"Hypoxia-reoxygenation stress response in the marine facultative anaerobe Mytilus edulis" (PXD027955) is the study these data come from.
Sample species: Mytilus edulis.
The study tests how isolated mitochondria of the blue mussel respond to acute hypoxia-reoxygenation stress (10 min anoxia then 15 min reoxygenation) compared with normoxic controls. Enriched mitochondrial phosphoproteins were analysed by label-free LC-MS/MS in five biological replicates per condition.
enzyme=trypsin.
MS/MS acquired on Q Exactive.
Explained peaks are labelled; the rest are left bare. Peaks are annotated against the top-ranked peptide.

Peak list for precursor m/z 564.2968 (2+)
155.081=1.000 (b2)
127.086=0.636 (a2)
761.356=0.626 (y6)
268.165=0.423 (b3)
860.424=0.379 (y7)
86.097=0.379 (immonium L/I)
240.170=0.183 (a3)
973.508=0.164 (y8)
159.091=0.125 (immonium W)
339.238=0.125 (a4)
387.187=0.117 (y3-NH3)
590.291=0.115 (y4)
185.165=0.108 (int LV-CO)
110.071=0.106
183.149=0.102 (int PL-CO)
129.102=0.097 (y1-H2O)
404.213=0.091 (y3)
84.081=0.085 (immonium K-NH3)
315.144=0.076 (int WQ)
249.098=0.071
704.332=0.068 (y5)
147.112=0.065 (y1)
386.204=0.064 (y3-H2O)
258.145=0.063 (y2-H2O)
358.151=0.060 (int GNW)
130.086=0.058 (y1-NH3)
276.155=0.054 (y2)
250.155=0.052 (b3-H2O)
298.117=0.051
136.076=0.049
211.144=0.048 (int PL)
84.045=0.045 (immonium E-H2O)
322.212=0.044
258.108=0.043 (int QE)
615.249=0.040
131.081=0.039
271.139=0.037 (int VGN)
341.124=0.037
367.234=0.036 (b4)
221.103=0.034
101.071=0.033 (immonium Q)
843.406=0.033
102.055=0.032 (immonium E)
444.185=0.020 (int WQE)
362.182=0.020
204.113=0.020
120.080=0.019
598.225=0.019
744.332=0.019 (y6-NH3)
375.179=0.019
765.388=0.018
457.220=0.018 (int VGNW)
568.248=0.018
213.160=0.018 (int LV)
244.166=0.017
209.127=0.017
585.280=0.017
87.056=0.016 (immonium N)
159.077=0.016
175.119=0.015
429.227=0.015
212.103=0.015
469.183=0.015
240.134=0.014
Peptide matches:
- GPLVGNWQEK | 99%
Precursor error: +1.7 ppm
Intensity explained: 88%
Backbone bonds with an ion: 8 of 9
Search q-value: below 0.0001
Organism: Mytilus edulis
Residues the ladder does not order: G1-P2